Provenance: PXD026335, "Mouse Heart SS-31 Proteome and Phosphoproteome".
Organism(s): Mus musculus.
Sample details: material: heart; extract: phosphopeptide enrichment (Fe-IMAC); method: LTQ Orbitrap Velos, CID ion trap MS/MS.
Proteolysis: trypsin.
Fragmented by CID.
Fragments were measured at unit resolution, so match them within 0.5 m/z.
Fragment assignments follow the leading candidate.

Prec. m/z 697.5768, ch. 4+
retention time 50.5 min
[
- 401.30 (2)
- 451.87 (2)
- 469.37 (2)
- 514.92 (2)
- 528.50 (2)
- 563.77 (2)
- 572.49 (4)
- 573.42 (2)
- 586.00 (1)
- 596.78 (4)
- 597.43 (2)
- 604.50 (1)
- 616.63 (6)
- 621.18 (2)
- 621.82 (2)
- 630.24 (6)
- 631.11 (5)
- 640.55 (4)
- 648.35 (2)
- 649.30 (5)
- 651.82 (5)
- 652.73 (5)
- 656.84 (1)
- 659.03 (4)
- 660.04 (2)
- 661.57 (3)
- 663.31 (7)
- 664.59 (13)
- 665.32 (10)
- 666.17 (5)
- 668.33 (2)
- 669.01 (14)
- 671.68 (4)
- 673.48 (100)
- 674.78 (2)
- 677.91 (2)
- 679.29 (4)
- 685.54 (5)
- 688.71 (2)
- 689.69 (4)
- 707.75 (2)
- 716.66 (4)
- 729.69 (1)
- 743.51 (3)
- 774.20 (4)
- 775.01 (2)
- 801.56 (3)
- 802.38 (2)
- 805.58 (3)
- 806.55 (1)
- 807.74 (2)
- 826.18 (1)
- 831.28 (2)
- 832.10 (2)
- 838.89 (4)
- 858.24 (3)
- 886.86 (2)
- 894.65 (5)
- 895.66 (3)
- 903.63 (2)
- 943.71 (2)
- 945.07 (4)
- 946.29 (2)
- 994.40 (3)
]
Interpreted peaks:
572.49 → b11-H3PO4++
651.82 → y14++
673.48 → precursor-H3PO4++++
805.58 → y9
806.55 → y9 iso1
945.07 → y20-H3PO4++
Best candidate: SKGHYEVTGS[Phospho]DDEAGKLQGSGVSLASK
Certainty: toss-up, 55%
Lower-ranked matches: SKGHYEVT[Phospho]GSDDEAGKLQGSGVSLASK (long shot, 35%); S[Phospho]KGHYEVTGSDDEAGKLQGSGVSLASK (long shot, 5%)
From protein: AHNAK nucleoprotein (Ahnak, E9Q616)
Residues: 5598-5624